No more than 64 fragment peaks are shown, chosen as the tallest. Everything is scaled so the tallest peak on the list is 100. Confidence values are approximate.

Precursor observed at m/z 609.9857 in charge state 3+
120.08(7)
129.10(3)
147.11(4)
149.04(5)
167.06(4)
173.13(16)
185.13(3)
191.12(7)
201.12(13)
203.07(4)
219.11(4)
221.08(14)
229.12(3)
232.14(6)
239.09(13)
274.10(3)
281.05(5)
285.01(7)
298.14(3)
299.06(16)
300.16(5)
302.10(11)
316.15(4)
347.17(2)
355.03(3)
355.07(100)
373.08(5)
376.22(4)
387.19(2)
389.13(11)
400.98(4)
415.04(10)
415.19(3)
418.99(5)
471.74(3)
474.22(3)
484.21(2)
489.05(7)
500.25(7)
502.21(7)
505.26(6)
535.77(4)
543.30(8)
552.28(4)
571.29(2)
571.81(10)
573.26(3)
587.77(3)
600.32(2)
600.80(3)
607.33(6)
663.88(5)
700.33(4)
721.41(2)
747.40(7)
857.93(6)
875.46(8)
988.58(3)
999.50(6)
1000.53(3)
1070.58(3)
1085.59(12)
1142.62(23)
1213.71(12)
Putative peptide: LSDADLAGPLQK[+114.0429]ETQK
Confidence in the match: 99%
Modified residues: a diglycine remnant of ubiquitin on K12; Chemical formula: C77H130N22O29; Share of listed intensity explained: 40%; Bond coverage: 13 of 15; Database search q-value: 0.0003; From protein: Condensin complex subunit 1 (NCAPD2, Q15021); Residues: 441-456; Taxon: Homo sapiens
Fragment ions:
y1-H2O 129.10
y1 147.11
a2 173.13
b2 201.12
int. SDA 274.10
b3-H2O 298.14
int. ADL 300.16
int. DAD 302.10
b3 316.15
y3 376.22
b4 387.19
int. SDAD 389.13
int. DADL 415.19
a5 474.22
b5-H2O 484.21
int. QK[+114.0429]E 500.25
b5 502.21
y4 505.26
y8²⁺ 543.30
y9²⁺ 571.81
y10²⁺ 607.33
y11²⁺ 663.88
y5 747.40
y15²⁺ 857.93
y6 875.46
y8 1085.59
y9 1142.62

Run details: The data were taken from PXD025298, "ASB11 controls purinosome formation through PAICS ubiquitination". Origin (species): Homo sapiens. The sample: material: kidney cells; treatment: proteasome inhibitor MG132; dose: 1 mM; time: 16 hours; medium: SILAC DMEM with 10% dialyzed fetal bovine serum; extract: K-ε-GG ubiquitin remnant peptide enrichment; method: SILAC (heavy Arg10/Lys6 vs light), Orbitrap Elite; silac mix: ASB11 overexpression (heavy) vs empty vector (light). The digesting enzyme was trypsin. The fragmentation method was HCD.